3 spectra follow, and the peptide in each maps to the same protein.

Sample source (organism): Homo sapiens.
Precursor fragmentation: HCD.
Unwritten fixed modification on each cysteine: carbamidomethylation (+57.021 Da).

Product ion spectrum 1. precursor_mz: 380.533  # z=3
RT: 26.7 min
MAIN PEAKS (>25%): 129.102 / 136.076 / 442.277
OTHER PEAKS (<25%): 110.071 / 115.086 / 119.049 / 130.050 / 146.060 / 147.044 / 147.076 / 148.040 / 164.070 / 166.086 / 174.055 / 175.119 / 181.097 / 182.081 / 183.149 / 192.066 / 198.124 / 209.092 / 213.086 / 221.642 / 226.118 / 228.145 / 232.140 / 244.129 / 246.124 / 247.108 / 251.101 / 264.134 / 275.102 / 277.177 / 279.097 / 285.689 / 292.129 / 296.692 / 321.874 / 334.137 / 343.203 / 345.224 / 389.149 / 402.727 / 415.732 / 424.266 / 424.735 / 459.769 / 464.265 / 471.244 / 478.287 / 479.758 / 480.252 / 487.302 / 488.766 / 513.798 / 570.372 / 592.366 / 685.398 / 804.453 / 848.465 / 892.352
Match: YQYDKPLGR
Reliability: 99%
Peaks accounted for: 136.076 is imm(Y) | 175.119 is y1 | 221.642 is y4^2 | 232.140 is y2 | 244.129 is int DK | 251.101 is int YD-CO | 264.134 is a2 | 275.102 is b2-NH3 | 277.177 is y5-NH3^2 | 279.097 is int YD | 285.689 is y5^2 | 292.129 is b2 | 343.203 is y6^2 | 345.224 is y3 | 415.732 is y7-H2O^2 | 424.266 is y4-H2O | 424.735 is y7^2 | 442.277 is y4 | 479.758 is y8-H2O^2 | 480.252 is y8-NH3^2 | 488.766 is y8^2 | 570.372 is y5 | 685.398 is y6 | 848.465 is y7

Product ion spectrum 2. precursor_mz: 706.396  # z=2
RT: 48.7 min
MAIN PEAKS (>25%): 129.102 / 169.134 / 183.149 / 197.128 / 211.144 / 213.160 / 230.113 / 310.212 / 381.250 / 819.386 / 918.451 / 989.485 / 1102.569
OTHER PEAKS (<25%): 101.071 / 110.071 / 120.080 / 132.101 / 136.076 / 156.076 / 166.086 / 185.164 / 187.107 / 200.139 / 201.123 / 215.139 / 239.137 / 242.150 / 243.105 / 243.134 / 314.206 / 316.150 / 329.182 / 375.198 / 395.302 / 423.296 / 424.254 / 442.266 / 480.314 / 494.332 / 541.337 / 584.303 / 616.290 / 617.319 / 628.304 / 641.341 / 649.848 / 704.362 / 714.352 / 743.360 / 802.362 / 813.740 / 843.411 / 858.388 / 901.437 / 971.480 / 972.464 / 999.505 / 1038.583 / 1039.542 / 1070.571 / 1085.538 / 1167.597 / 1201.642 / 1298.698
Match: IPVIAVDSDKNQL
Reliability: 99%
Peaks accounted for: 101.071 is imm(Q) | 132.101 is y1 | 169.134 is int PV-CO | 183.149 is a2 | 185.164 is int VI-CO | 197.128 is int PV | 211.144 is b2 | 213.160 is int VI | 242.150 is y2-H2O | 243.134 is y2-NH3 | 310.212 is b3 | 381.250 is int PVIA | 395.302 is a4 | 423.296 is b4 | 480.314 is int PVIAV | 494.332 is b5 | 617.319 is y5 | 641.341 is y12-NH3^2 | 649.848 is y12^2 | 704.362 is y6 | 802.362 is y7-NH3 | 819.386 is y7 | 901.437 is y8-NH3 | 918.451 is y8 | 971.480 is y9-H2O | 972.464 is y9-NH3 | 989.485 is y9 | 1038.583 is b10 | 1085.538 is y10-NH3 | 1102.569 is y10 | 1201.642 is y11 | 1298.698 is y12

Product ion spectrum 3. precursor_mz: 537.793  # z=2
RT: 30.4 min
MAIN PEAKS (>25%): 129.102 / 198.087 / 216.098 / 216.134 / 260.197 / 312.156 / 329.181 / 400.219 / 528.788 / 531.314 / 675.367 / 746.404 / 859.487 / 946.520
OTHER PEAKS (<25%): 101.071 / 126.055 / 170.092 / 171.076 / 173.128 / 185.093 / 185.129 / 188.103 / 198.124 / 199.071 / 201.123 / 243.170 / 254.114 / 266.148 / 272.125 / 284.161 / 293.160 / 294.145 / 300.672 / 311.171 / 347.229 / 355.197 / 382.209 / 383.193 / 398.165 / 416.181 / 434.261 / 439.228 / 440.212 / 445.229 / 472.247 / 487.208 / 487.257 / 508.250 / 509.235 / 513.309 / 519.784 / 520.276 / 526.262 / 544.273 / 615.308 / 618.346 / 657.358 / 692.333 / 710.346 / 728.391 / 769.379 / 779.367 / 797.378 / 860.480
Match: QSLAGSPSSKL
Reliability: 99%
Peaks accounted for: 101.071 is a1 | 173.128 is int SL-CO | 185.093 is int SP | 185.129 is int LA | 188.103 is a2 | 198.087 is b2-H2O | 198.124 is int SK-H2O | 199.071 is b2-NH3 | 201.123 is int SL | 216.098 is b2 | 216.134 is int SK | 243.170 is y2-NH3 | 254.114 is int SPS-H2O | 260.197 is y2 | 272.125 is int SPS | 300.672 is y6-H2O^2 | 311.171 is b3-H2O | 312.156 is b3-NH3 | 329.181 is b3 | 347.229 is y3 | 382.209 is b4-H2O | 383.193 is b4-NH3 | 400.219 is b4 | 434.261 is y4 | 439.228 is b5-H2O | 440.212 is b5-NH3 | 472.247 is b10^2 | 526.262 is b6-H2O | 528.788 is parent-H2O^2 | 531.314 is y5 | 544.273 is b6 | 618.346 is y6 | 657.358 is y7-H2O | 675.367 is y7 | 710.346 is b8-H2O | 728.391 is y8-H2O | 746.404 is y8 | 797.378 is b9-H2O | 859.487 is y9 | 946.520 is y10

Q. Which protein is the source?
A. Peroxisomal bifunctional enzyme (EHHADH, Q08426).

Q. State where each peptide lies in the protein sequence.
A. IPVIAVDSDKNQL (321-333), YQYDKPLGR (580-588), QSLAGSPSSKL (713-723).

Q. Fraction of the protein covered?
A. 33 of 723 residues (5%).